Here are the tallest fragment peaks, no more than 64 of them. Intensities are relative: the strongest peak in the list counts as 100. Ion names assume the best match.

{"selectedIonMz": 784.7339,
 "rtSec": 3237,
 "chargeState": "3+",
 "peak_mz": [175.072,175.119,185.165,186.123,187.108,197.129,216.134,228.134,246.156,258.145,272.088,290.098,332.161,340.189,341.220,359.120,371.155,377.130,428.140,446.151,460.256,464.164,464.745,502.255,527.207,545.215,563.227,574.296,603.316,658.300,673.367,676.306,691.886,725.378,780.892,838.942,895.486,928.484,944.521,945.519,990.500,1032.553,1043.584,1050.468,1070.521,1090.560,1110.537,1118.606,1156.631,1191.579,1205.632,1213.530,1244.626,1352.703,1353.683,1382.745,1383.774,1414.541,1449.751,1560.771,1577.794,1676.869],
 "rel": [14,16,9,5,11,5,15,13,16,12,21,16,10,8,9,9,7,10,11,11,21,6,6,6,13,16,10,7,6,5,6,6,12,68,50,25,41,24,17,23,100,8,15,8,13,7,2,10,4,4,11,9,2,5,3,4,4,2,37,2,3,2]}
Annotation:
175.072: b2
175.119: y1
187.108: internal-SV
216.134: internal-SK
228.134: internal-VQ
272.088: b3-H2O
290.098: b3
332.161: internal-PFS
341.220: internal-IVQ
359.120: b4-H2O
377.130: b4
446.151: b5-H2O
460.256: internal-PFSK
464.164: b5
545.215: b6-H2O
563.227: b6
574.296: y5
603.316: y11^2+
658.300: b7-H2O
673.367: y6
676.306: b7
725.378: y13^2+
780.892: y14-NH3^2+
838.942: y15^2+
895.486: y16^2+
990.500: y9
1118.606: y10
1205.632: y11
1352.703: y12
1449.751: y13
1560.771: y14-NH3
1577.794: y14
1676.869: y15
Shortlist: {"SSDSSVIVQPFSKPGYVTNSPR": "99%"}
Mods: none | Molecular formula: C103H162N28O35 | Calculated monoisotopic mass: 2351.1757 Da | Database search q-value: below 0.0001

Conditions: Sample: Mus musculus. Sample details: material: nuclear extract; extract: GFP-trap immunoprecipitate. Protein digestion was performed with trypsin. Fragmentation: HCD; instrument: Q Exactive HF-X.